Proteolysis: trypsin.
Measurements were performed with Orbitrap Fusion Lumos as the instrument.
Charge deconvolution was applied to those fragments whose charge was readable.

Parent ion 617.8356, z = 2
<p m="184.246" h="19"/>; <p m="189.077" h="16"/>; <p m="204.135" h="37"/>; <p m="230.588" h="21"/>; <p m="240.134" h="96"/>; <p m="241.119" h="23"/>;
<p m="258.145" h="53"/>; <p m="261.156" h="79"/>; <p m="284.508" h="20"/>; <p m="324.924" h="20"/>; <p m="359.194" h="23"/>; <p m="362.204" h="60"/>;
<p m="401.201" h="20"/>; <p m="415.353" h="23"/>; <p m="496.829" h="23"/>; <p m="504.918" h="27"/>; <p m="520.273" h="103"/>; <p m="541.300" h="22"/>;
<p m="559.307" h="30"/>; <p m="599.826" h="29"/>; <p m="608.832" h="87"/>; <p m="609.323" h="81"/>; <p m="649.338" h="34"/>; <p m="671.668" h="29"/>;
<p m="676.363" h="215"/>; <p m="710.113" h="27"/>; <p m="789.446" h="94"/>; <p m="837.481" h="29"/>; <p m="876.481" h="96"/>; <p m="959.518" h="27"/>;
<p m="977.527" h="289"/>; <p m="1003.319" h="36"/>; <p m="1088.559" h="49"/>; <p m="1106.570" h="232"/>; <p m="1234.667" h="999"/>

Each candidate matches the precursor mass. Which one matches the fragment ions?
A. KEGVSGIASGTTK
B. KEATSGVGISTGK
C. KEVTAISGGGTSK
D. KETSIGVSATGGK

Answer: D

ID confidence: almost certain
Annotated peaks: 204.135 -> y2+ | 240.134 -> b2-H2O+ | 241.119 -> b2-NH3+ | 258.145 -> b2+ | 261.156 -> y3+ | 359.194 -> b3+ | 362.204 -> y4+ | 520.273 -> y6+ | 541.300 -> b5-H2O+ | 559.307 -> b5+ | 608.832 -> p-H2O++ | 609.323 -> p-NH3++ | 676.363 -> y8+ | 789.446 -> y9+ | 876.481 -> y10+ | 959.518 -> y11-H2O+ | 977.527 -> y11+ | 1088.559 -> b12+ | 1106.570 -> y12+ | 1234.667 -> p+